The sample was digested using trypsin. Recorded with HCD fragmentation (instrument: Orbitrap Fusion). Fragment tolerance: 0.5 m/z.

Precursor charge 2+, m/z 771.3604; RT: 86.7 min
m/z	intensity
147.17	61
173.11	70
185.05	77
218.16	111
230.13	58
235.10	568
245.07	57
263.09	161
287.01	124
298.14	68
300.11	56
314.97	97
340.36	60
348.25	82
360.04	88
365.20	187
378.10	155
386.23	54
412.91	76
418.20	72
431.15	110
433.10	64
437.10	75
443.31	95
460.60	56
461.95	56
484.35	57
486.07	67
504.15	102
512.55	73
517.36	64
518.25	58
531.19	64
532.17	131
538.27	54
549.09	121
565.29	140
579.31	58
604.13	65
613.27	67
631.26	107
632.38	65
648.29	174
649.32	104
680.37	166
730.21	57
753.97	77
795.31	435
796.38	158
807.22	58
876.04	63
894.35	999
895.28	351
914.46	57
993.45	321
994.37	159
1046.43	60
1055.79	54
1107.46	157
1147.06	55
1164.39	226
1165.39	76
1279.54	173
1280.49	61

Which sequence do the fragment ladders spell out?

The precursor m/z of 771.3604 at charge 2+ translates to a neutral mass of 1540.706 Da.

In the y series, reading runs from the C-terminus and begins at water plus a proton (19.018):
y1 147.17: +128.15 = K/Q
y2 218.16: +70.99 = A
y3 365.20: +147.04 = F
y5 565.29: +200.09 = tentatively A + E, or L/I + S, or T + V, order unknown
y6 680.37: +115.08 = D
y7 795.31: +114.94 = D
y8 894.35: +99.04 = V
y9 993.45: +99.10 = V
y10 1107.46: +114.01 = N
y11 1164.39: +56.93 = G
y12 1279.54: +115.15 = D
Gap between the last y ion and the whole peptide (MH+): 262.17 = tentatively D + F, or D + M(+15.99), or M + M, or V + Y, order unknown

From a start of one proton (1.007), the b ions read from the N-terminal end:
b2 263.09: +262.08 = tentatively D + F, or D + M(+15.99), or M + M, or V + Y, order unknown
b3 378.10: +115.01 = D
b5 549.09: +170.99 = tentatively G + N, order unknown
b6 648.29: +99.20 = V

What the steps support is [262.08 Da]DGNVVDD[200.09 Da]FA(K/Q); they leave the rest open.

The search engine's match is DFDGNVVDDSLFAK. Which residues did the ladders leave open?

DF accounts for the 262.08 gap (calc. 262.095).
SL accounts for the 200.09 gap (calc. 200.116).
Peptide mass: 1540.705 Da (calculated).

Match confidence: secure
Marked peaks:
147.17  y1
218.16  y2
235.10  a2
245.07  b2-H2O
263.09  b2
360.04  b3-H2O
365.20  y3
378.10  b3
531.19  b5-H2O
532.17  b5-NH3
549.09  b5
565.29  y5
631.26  b6-NH3 or y12-H2O 2+
648.29  b6
680.37  y6
730.21  b7-NH3
795.31  y7
796.38  y7 isotope
894.35  y8
895.28  y8 isotope
993.45  y9
994.37  y9 isotope
1046.43  b10-H2O
1107.46  y10
1164.39  y11
1165.39  y11 isotope
1279.54  y12
1280.49  y12 isotope